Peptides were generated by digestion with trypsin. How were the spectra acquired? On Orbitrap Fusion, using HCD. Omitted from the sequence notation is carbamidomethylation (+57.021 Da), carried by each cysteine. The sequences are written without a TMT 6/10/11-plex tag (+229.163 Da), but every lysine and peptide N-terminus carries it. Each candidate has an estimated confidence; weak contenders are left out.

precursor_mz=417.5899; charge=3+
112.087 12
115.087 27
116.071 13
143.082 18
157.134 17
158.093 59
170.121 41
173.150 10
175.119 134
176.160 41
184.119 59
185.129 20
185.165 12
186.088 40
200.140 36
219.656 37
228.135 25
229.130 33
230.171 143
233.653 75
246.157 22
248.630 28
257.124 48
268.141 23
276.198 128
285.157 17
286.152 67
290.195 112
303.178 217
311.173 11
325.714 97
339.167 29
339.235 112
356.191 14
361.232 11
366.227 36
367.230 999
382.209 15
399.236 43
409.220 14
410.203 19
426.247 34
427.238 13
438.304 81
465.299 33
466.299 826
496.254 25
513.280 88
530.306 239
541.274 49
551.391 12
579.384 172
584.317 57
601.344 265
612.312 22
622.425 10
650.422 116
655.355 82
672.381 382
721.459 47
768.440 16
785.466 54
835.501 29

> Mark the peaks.
m/z 175.119: y1 +R
m/z 246.157: y2 +A
m/z 303.178: y3 +G
m/z 530.306: y5 +NL
m/z 601.344: y6 +A
m/z 672.381: y7 +A
m/z 785.466: y8 +L
m/z 367.230: b1 +H
m/z 184.119: b1++
m/z 466.299: b2 +V
m/z 233.653: b2++
m/z 579.384: b3 +L
m/z 290.195: b3++
m/z 650.422: b4 +A
m/z 325.714: b4++
m/z 721.459: b5 +A
m/z 361.232: b5++
m/z 835.501: b6 +N
m/z 158.093: y1-NH3
m/z 229.130: y2-NH3
m/z 286.152: y3-NH3
m/z 399.236: y4-NH3
m/z 513.280: y5-NH3
m/z 584.317: y6-NH3
m/z 655.355: y7-NH3
m/z 768.440: y8-NH3
m/z 339.235: a1
m/z 438.304: a2
m/z 551.391: a3
m/z 622.425: a4
m/z 115.087: int. AA-CO
m/z 143.082: int. AA
m/z 157.134: int. LA-CO
m/z 185.129: int. LA
m/z 186.088: int. AN
m/z 200.140: int. NL-CO
m/z 228.135: int. NL
m/z 257.124: int. AAN
m/z 285.157: int. NLG
m/z 356.191: int. ANLG
m/z 112.087: R-NH3 immonium
m/z 230.171: intact tag

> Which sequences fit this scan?
1. HVLAANLGAR | 0.99